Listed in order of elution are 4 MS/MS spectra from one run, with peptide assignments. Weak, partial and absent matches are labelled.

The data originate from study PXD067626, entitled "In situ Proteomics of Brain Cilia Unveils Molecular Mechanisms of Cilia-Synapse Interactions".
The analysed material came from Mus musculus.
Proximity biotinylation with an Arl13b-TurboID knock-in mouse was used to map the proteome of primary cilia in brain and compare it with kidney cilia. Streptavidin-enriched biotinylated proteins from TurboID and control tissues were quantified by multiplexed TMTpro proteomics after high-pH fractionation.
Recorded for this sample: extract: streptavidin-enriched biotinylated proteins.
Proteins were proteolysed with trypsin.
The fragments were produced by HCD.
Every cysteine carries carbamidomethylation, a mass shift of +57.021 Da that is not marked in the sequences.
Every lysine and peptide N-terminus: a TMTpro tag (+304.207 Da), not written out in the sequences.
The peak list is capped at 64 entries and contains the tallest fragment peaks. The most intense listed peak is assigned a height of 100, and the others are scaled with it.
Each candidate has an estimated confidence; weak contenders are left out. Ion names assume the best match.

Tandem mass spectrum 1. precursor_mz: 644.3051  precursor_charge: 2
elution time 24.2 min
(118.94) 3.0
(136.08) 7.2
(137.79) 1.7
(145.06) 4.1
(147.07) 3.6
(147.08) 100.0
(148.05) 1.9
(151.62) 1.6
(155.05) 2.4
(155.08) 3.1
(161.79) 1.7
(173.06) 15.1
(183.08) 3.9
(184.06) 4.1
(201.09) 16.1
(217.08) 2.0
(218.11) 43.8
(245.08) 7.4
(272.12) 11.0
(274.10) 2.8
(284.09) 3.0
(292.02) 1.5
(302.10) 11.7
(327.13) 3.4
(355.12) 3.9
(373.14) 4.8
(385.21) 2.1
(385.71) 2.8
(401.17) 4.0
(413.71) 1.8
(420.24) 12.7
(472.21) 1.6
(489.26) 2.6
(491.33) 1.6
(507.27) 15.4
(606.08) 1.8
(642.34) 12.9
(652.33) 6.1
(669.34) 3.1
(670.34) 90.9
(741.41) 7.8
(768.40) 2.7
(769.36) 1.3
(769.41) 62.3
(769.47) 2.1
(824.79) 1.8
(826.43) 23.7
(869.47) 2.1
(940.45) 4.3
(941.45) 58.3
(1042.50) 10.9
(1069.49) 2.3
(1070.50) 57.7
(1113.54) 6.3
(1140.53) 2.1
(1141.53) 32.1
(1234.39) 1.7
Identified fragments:
mz,ion
136.08,immonium Y
145.06,int(GD-CO)
147.08,y1
173.06,int(GD)
201.09,y2-NH3
217.08,int(DE-CO)
218.11,y2
245.08,int(DE)
272.12,int(VGD)
284.09,int(GDE-H2O)
302.10,int(GDE)
373.14,int(GDEA)
401.17,int(VGDE)
420.24,b1
489.26,b2-H2O
507.27,b2
642.34,a3
652.33,b3-H2O
670.34,b3
741.41,a4
769.41,b4
826.43,b5
941.45,b6
1042.50,a7
1070.50,b7
1113.54,a8
1141.53,b8
ID: DSYVGDEAQ
Est. probability: 0.99
Alternatives: none found
Share of listed intensity explained: 90%; Bonds covered: 8 of 8

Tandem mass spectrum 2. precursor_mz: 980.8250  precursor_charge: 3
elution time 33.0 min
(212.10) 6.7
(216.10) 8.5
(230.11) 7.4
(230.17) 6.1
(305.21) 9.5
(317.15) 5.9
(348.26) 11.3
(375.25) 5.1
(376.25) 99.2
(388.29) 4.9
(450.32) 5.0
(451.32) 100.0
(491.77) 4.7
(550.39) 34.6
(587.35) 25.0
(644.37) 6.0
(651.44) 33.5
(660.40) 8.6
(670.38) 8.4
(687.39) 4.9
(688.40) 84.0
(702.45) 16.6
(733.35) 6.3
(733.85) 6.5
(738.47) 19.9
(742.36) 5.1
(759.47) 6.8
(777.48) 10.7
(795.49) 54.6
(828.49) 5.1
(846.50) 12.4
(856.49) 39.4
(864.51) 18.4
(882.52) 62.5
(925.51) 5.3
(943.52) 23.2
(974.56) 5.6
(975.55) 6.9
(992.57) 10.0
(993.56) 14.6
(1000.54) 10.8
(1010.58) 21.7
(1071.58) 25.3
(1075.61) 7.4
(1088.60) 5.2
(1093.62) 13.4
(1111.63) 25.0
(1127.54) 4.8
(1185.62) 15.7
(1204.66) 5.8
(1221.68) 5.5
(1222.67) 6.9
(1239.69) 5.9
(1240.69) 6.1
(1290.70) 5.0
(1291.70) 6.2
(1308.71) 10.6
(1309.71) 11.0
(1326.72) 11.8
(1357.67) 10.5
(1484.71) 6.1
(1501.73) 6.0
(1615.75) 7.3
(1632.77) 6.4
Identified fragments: none
ID: unassigned

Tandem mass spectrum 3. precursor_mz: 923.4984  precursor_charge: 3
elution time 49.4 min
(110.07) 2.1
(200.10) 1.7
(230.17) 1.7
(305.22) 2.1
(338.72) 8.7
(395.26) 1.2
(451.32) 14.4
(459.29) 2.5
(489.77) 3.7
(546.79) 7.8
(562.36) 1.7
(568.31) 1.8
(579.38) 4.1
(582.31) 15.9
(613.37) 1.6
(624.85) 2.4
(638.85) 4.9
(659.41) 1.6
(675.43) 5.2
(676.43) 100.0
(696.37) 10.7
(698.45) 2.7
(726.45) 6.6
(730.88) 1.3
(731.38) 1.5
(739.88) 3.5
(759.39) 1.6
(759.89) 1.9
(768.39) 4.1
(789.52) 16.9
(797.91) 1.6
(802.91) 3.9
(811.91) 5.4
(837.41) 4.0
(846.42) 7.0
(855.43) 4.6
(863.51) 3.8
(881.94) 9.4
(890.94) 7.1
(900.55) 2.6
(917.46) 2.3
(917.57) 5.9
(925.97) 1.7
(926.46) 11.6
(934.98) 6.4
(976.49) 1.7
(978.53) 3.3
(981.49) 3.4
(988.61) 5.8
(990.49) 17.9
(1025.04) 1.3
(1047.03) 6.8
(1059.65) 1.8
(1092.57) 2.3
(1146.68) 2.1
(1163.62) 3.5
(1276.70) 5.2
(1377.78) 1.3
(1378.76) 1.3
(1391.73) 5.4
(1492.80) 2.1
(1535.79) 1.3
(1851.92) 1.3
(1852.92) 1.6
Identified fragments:
mz,ion
110.07,immonium H
200.10,int(AQ)
305.22,tag ion
338.72,y3²⁺
395.26,y4²⁺
451.32,y1
459.29,b2
489.77,b7²⁺
546.79,b8²⁺
562.36,y2-NH3
579.38,y2
582.31,b9²⁺
613.37,b4
638.85,b10²⁺
659.41,y3-NH3
676.43,y3
696.37,b11²⁺
698.45,a5
726.45,b5
730.88,b12-H2O²⁺
731.38,b12-H2O²⁺ iso1
739.88,b12²⁺
759.39,b13-H2O²⁺
759.89,b13-H2O²⁺ iso1
768.39,b13²⁺
789.52,y4
802.91,b14-H2O²⁺
811.91,b14²⁺
846.42,b15-H2O²⁺
855.43,b15²⁺
863.51,b6
881.94,b16-H2O²⁺
890.94,b16²⁺
900.55,y5-NH3
917.46,b17-H2O²⁺
917.57,y5
926.46,b17²⁺
978.53,b7
981.49,b18-H2O²⁺
988.61,y6
990.49,b18²⁺
1047.03,b19²⁺
1059.65,y7
1092.57,b8
1146.68,y8
1163.62,b9
1276.70,b10
1377.78,y11
1391.73,b11
1492.80,y12
1535.79,b13
1851.92,b17
1852.92,b17 iso1
ID: PGPGLHDNAIDSGSSAAQLPQK
Est. probability: 0.99
Alternatives: none found
Share of listed intensity explained: 92%; Bonds covered: 19 of 21; Source protein: Syndecan-3 (Sdc3, Q64519)

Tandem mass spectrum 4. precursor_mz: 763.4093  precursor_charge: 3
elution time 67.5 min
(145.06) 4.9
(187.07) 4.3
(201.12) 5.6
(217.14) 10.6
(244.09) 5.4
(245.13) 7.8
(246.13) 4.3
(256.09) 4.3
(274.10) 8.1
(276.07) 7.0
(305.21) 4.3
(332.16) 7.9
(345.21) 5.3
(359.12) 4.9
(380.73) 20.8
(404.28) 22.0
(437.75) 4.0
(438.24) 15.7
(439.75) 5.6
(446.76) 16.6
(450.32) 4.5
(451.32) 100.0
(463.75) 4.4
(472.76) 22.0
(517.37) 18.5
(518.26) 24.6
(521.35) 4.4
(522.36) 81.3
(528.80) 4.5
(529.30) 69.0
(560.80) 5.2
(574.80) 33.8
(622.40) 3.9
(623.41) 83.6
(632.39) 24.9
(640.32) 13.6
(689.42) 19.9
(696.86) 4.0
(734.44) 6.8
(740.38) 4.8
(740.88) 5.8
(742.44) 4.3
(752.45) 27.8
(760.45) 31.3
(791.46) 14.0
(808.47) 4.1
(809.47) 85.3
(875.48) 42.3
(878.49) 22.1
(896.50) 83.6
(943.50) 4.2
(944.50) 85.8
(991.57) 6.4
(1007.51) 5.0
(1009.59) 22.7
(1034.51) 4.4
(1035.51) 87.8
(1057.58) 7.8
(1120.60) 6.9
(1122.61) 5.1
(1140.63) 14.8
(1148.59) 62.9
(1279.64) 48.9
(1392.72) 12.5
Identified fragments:
mz,ion
145.06,int(SG)
187.07,int(AD)
201.12,int(LS)
217.14,int(IM-CO)
244.09,int(DGA)
245.13,int(IM)
256.09,int(SGE-H2O)
274.10,int(SGE)
276.07,int(DC)
305.21,tag ion
332.16,int(MLS)
359.12,int(DGAD)
404.28,b1
439.75,y6-H2O²⁺
451.32,y1
517.37,b2
522.36,y2
623.41,y3
632.39,b3
689.42,b4
734.44,y4-H2O
742.44,b5-H2O
752.45,y4
760.45,b5
791.46,y5-H2O
809.47,y5
875.48,b6
878.49,y6-H2O
896.50,y6
991.57,y7-H2O
1007.51,a7
1009.59,y7
1035.51,b7
1120.60,a8
1122.61,y8-H2O
1140.63,y8
1148.59,b8
1279.64,b9
1392.72,b10
ID: VLDGADCIMLSGETAK
Est. probability: 0.99
Alternatives: none found
Share of listed intensity explained: 73%; Bonds covered: 15 of 15